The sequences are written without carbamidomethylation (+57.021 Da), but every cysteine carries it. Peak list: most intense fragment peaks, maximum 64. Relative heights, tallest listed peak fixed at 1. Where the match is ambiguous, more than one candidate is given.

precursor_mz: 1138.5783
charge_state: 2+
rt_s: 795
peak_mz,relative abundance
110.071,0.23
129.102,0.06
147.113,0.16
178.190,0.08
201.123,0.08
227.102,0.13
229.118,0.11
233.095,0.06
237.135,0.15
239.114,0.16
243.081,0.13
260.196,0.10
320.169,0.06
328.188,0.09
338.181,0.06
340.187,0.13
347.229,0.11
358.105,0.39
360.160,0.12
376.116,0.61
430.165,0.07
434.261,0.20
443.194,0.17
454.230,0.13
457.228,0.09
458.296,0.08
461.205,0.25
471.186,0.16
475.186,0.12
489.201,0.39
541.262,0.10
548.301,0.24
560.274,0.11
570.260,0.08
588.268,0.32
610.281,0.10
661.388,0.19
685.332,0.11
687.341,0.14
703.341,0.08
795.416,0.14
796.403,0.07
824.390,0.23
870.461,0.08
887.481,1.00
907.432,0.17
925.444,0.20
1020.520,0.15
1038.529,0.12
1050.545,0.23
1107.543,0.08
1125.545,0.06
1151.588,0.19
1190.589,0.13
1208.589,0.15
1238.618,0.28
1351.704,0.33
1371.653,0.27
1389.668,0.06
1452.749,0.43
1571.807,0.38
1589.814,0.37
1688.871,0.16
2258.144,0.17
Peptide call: EMDIVVHTLSTYPELNSSIK [confident]
Formula: C100H162N24O34S; Theoretical neutral mass: 2275.1406 Da; Explained intensity: 90%; Cleavages seen: 16 of 19; Measured neutral mass: 2275.142 Da; Stretches of unproven order: E1-D3, P13-E14
Fragment assignments: 110.071 H immonium | 129.102 y1-H2O | 147.113 y1 | 201.123 LS internal | 227.102 PE internal | 229.118 DI internal | 233.095 a2 | 237.135 VH internal | 239.114 HT internal | 243.081 b2-H2O | 260.196 y2 | 320.169 VHT-H2O internal | 328.188 DIV internal | 338.181 VHT internal | 340.187 PEL internal | 347.229 y3 | 358.105 b3-H2O | 360.160 MDI internal | 376.116 b3 | 434.261 y4 | 454.230 PELN internal | 461.205 a4 | 471.186 b4-H2O | 489.201 b4 | 541.262 PELNS internal | 548.301 y5 | 560.274 a5 | 570.260 b5-H2O | 588.268 b5 | 661.388 y6 | 687.341 b6 | 795.416 y14++ | 796.403 a7 | 824.390 b7 | 870.461 y8-NH3 | 887.481 y8 | 907.432 b8-H2O | 925.444 b8 | 1020.520 b9-H2O | 1038.529 b9 | 1050.545 y9 | 1107.543 b10-H2O | 1125.545 b10 | 1151.588 y10 | 1208.589 b11-H2O | 1238.618 y11 | 1351.704 y12 | 1371.653 b12-H2O | 1389.668 b12 | 1452.749 y13 | 1571.807 y14-H2O | 1589.814 y14 | 1688.871 y15

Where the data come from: The proteins were cleaved with trypsin. The data come from Orbitrap Fusion Lumos.